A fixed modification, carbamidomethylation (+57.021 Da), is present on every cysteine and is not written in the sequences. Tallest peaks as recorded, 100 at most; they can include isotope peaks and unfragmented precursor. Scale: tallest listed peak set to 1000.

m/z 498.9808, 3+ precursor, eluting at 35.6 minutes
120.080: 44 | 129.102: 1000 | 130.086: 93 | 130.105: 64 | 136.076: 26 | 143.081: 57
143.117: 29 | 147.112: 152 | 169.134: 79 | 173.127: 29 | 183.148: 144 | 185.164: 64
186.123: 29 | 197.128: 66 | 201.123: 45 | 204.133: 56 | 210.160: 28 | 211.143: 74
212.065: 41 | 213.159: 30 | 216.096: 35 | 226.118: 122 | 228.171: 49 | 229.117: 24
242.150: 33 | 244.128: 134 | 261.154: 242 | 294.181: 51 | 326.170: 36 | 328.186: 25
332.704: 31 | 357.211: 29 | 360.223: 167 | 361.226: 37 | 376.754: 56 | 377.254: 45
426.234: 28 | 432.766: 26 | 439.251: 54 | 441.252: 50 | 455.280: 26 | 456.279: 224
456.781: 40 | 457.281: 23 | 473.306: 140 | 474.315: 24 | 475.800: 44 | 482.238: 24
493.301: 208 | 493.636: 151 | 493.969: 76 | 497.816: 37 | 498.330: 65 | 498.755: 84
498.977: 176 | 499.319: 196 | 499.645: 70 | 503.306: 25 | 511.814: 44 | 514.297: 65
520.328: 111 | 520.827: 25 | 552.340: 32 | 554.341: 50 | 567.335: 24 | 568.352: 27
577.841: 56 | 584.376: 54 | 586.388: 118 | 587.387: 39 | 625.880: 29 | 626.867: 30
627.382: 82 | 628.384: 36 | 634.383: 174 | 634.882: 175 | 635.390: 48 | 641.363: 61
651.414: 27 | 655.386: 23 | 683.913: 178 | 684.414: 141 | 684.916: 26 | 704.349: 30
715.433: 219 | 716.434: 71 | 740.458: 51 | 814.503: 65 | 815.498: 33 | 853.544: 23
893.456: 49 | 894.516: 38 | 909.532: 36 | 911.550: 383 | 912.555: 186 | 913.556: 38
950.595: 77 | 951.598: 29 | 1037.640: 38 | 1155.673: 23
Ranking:
1. KVLDKPVEILVGGK, 99%
Modified residues: none
Precursor error: +1.6 ppm
Matched intensity: 73%
Cleavages seen: 13 of 13
Source protein: RNA helicase (ddx-46, Q965K2)
Neutral mass: 1493.921 Da
Order not fixed by the main ion series: none
Ions assigned:
- 147.112: y1
- 204.133: y2
- 261.154: y3
- 360.223: y4
- 473.306: y5
- 586.388: y6
- 715.433: y7
- 814.503: y8
- 911.550: y9
- 520.328: y10++
- 577.841: y11++
- 634.383: y12++
- 683.913: y13++
- 228.171: b2
- 456.279: b4
- 584.376: b5
- 909.532: b8
- 455.280: b8++
- 511.814: b9++
- 568.352: b10++
- 129.102: y1-H2O
- 130.086: y1-NH3
- 186.123: y2-H2O
- 244.128: y3-NH3
- 894.516: y9-NH3
- 625.880: y12-NH3++
- 210.160: b2-H2O
- 211.143: b2-NH3
- 439.251: b4-NH3
- 332.704: b6-NH3++
- 503.306: b9-NH3++
- 493.301: p-NH3+++
- 498.977: p+++
- 169.134: internal-PV-CO
- 185.164: internal-VL-CO
- 197.128: internal-PV
- 201.123: internal-LD-CO
- 213.159: internal-VL
- 229.117: internal-LD
- 326.170: internal-PVE
- 328.186: internal-VLD
- 357.211: internal-LDK
- 552.340: internal-PVEIL
- 130.105: y1-H2O iso1
- 361.226: y4 iso1
- 457.281: b4 iso1
- 493.636: p-NH3+++ iso1
- 493.969: p-NH3+++ iso2
- 520.827: y10++ iso1
- 587.387: y6 iso1
- 634.882: y12++ iso1
- 635.390: y12++ iso2
- 684.414: y13++ iso1
- 684.916: y13++ iso2
- 716.434: y7 iso1
- 912.555: y9 iso1
- 913.556: y9 iso2

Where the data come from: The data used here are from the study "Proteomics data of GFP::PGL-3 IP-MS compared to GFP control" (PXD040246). Sample: Caenorhabditis elegans. Sample conditions: material: embryos; treatment: heat stress (26 °C); extract: GFP-Trap immunoprecipitation. Enzyme: trypsin. The peptide ions were fragmented by HCD; the mass spectrometer was Orbitrap Exploris 480.